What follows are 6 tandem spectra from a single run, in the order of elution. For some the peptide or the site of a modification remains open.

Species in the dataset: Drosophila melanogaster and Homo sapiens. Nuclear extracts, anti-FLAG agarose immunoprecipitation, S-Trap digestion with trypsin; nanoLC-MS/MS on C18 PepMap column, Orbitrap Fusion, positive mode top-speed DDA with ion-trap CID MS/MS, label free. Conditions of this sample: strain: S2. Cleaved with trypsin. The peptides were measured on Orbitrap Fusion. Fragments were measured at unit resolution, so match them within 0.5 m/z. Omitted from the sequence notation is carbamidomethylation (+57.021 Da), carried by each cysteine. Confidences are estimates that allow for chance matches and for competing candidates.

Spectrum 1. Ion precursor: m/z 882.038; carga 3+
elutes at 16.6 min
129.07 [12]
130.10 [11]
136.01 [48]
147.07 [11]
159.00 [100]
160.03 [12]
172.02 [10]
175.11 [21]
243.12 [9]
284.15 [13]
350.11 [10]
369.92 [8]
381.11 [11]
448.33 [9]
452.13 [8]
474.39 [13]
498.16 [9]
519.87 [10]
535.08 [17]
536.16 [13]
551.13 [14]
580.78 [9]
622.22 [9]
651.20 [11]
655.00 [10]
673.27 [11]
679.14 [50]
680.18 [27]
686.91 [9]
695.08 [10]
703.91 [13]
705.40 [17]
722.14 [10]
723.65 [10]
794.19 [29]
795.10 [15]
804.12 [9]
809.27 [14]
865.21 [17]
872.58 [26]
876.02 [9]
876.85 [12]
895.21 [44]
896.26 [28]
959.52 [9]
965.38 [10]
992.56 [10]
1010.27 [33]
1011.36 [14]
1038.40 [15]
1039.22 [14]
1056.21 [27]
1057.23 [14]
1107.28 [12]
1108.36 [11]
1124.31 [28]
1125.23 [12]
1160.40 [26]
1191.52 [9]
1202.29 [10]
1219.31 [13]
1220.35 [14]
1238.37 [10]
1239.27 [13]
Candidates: no confident match

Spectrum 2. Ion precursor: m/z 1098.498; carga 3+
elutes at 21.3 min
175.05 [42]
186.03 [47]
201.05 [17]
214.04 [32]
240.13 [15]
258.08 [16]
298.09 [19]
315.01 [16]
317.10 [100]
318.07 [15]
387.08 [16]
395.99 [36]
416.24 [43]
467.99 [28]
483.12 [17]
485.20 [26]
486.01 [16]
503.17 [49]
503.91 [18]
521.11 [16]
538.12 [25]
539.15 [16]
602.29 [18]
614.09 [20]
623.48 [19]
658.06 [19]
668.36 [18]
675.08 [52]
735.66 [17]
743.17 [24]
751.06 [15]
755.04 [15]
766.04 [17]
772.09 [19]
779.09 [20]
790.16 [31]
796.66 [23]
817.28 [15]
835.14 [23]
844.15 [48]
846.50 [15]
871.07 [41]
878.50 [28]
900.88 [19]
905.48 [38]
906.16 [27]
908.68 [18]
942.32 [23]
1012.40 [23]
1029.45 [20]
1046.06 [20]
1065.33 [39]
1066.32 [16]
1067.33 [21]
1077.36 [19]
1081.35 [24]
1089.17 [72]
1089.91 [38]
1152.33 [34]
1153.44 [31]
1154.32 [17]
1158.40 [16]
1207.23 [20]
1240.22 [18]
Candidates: no peptide assigned

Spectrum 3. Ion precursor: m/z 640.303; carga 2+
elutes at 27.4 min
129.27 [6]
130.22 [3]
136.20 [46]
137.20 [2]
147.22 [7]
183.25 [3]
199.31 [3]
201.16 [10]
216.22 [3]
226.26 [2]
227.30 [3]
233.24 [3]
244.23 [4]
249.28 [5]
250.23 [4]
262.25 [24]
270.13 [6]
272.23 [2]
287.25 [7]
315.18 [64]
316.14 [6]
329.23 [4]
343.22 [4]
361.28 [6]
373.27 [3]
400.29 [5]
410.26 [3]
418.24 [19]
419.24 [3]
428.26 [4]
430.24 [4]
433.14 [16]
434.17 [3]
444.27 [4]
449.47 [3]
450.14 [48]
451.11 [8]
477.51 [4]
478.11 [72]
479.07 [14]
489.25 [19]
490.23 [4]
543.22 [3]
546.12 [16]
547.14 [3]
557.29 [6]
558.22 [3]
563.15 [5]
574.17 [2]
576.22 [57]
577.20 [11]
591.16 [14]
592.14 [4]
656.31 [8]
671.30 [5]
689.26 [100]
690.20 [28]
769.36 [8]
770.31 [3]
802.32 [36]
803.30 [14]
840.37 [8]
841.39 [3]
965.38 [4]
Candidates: unassigned

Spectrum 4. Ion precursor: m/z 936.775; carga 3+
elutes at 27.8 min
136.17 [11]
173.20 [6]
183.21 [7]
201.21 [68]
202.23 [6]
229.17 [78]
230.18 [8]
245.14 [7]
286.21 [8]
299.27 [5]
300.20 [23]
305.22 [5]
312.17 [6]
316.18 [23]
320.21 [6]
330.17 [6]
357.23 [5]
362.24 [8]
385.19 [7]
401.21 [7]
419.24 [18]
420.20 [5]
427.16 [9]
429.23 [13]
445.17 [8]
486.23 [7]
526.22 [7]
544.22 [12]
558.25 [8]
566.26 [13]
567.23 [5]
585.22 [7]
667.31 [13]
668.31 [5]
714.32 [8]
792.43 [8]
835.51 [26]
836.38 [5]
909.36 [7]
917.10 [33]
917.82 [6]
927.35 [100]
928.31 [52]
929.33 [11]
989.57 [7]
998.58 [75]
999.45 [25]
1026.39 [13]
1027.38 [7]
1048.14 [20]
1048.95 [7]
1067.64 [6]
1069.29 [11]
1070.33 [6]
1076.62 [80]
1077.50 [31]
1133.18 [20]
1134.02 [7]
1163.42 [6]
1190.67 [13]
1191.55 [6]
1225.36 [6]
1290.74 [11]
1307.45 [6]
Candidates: unassigned

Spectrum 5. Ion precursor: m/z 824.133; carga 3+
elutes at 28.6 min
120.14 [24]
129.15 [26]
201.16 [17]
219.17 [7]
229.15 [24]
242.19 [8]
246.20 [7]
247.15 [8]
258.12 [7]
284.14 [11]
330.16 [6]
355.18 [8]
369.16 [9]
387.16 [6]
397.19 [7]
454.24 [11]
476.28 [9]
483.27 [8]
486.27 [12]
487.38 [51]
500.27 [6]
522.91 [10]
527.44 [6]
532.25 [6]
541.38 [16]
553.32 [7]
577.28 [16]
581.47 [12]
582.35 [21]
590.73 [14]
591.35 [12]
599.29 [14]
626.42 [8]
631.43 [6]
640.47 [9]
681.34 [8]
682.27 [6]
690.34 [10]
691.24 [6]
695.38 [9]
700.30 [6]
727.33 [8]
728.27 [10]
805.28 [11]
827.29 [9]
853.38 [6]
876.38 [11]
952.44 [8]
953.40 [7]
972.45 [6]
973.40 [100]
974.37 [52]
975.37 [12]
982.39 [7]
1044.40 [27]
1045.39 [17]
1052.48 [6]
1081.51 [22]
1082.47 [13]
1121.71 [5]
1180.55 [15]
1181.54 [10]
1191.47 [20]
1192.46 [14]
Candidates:
1) VETGVLKPGTVVVFAPANITTEVK selected as M+1, strong, 90%
Peak labels:
120.14 [24] imm. F
129.15 [26] y1-18
201.16 [17] a2
219.17 [7] ?
229.15 [24] b2 or y2-17
242.19 [8] ?
246.20 [7] y2
247.15 [8] ?
258.12 [7] ?
284.14 [11] ?
330.16 [6] b3
355.18 [8] ?
369.16 [9] b4-18
387.16 [6] b4
397.19 [7] ?
454.24 [11] ?
476.28 [9] y4
483.27 [8] ?
486.27 [12] b5
487.38 [51] ?
500.27 [6] ?
522.91 [10] ?
527.44 [6] ?
532.25 [6] ?
541.38 [16] b11(2+)
553.32 [7] ?
577.28 [16] y5
581.47 [12] ?
582.35 [21] ?
590.73 [14] b12(2+)
591.35 [12] ?
599.29 [14] b6
626.42 [8] ?
631.43 [6] b13-18(2+)
640.47 [9] b13(2+)
681.34 [8] ?
682.27 [6] ?
690.34 [10] y6
691.24 [6] y6 isotope
695.38 [9] y13(2+) or y20(3+)
700.30 [6] ?
727.33 [8] b7
728.27 [10] ?
805.28 [11] ?
827.29 [9] ?
853.38 [6] a9
876.38 [11] ?
952.44 [8] ?
953.40 [7] ?
972.45 [6] y9
973.40 [100] ?
974.37 [52] ?
975.37 [12] ?
982.39 [7] b10
1044.40 [27] ?
1045.39 [17] ?
1052.48 [6] ?
1081.51 [22] b11
1082.47 [13] b11 isotope
1121.71 [5] ?
1180.55 [15] b12
1181.54 [10] b12 isotope
1191.47 [20] ?
1192.46 [14] ?

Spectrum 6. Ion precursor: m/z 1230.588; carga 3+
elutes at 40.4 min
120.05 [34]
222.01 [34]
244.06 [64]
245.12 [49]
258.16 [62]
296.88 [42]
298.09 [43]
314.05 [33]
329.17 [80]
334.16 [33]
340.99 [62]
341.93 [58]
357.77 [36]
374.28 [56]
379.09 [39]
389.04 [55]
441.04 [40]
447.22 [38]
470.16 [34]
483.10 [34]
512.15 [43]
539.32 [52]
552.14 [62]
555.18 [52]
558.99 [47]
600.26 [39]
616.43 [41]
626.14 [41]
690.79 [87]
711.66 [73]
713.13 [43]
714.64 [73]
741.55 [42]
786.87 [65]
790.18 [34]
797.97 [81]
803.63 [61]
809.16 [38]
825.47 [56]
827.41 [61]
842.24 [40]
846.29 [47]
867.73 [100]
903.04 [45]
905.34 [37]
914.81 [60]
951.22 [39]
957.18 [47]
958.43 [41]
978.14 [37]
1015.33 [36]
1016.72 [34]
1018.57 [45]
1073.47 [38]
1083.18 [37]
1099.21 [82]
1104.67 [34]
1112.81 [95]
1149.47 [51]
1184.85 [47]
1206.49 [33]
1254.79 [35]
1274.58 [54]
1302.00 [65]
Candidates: no confident match